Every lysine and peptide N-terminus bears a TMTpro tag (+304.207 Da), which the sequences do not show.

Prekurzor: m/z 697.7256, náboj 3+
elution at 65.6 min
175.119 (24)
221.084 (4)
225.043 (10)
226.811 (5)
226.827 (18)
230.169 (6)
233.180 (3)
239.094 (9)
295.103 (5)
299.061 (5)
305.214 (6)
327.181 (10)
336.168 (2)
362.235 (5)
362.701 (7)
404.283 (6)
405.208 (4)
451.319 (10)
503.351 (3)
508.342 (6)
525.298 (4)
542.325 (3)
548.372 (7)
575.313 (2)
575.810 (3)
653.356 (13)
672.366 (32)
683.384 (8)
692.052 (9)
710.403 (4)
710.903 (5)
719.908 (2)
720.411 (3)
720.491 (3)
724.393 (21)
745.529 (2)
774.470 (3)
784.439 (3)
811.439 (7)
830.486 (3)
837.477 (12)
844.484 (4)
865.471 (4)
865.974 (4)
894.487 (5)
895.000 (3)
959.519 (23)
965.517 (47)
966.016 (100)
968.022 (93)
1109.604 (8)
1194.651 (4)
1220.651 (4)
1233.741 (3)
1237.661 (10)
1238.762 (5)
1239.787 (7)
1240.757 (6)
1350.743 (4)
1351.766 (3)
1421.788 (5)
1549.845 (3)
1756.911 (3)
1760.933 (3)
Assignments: 175.119 = y1; 305.214 = tag ion; 362.235 = b1; 405.208 = y3; 525.298 = b2; 575.313 = y5; 653.356 = b3; 672.366 = y6; 692.052 = parent-NH3+++; 710.403 = b10++; 710.903 = y13-H2O++; 719.908 = y13++; 720.411 = y13++ isotope; 724.393 = b4; 811.439 = y7-NH3; 837.477 = b5; 865.471 = y15++; 865.974 = y15++ isotope; 1109.604 = y10-NH3; 1237.661 = y11-NH3; 1350.743 = y12-NH3; 1421.788 = y13-NH3; 1549.845 = y14-NH3
Sequence: GYQALQNALRPGITER
Posterior probability: 99%
Other possibilities: n/a
Modified residues: only the fixed ones; Explained intensity: 29%; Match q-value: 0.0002; Source protein: Xaa-Pro aminopeptidase (B9G79_11905, A0A1Z3N9S9); Location: 165-180; Measured neutral mass: 2090.155 Da; Order not fixed by the main ion series: Q6-R10, G12-I13, T14-E15

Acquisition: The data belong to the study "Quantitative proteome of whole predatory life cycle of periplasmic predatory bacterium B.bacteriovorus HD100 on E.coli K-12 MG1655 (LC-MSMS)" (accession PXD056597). Sample organism: Bdellovibrio bacteriovorus HD100. Recorded for this sample: strain: HD100 and K-12 MG1655; material: cell pellet; genotype: wild type; medium: Ca/HEPES buffer. Digestion was done with trypsin. MS used: Orbitrap Fusion Lumos.